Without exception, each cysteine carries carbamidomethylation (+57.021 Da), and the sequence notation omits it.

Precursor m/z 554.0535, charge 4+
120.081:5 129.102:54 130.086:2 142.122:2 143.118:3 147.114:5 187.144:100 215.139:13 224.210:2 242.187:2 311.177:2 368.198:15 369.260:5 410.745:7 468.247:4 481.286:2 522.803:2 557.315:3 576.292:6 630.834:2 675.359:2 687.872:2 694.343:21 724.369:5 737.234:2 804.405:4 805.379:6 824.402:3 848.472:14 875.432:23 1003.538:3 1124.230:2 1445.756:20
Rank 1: RVLHDNLITSIKEPESFSK
Confidence in the match: high, 99%
Other possibilities: none
Formula: C98H161N27O31
Monoisotopic mass: 2212.1852 Da
Error: -0.1 ppm
Bond coverage: 9 of 18
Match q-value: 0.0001
From protein: AAA family ATPase, CDC48 subfamily (cdc48-1, A0A060HGR4)
Position in protein: 470-488
Taxon: Nitrososphaera viennensis
Annotated peaks: {"b2-NH3²⁺": 120.08, "y1-H2O": 129.10, "y1-NH3": 130.09, "y1": 147.11, "b5²⁺": 311.18, "b6²⁺": 368.20, "b3": 369.26, "y4": 468.25, "b8²⁺": 481.29, "b9-H2O²⁺": 522.80, "y10²⁺": 576.29, "y6": 694.34, "y7-H2O": 805.38, "b7": 848.47}

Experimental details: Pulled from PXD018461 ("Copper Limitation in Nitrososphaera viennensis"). Sample species: Nitrososphaera viennensis EN76. Sample conditions: strain: EN76; material: cells; treatment: copper limitation (TETA chelator); time: 13 days; extract: TRIzol protein extract. Peptides were produced with trypsin as the protease. The instrument used was Q Exactive Plus. Fragment m/z values are singly charged equivalents where a charge could be assigned, and as recorded otherwise.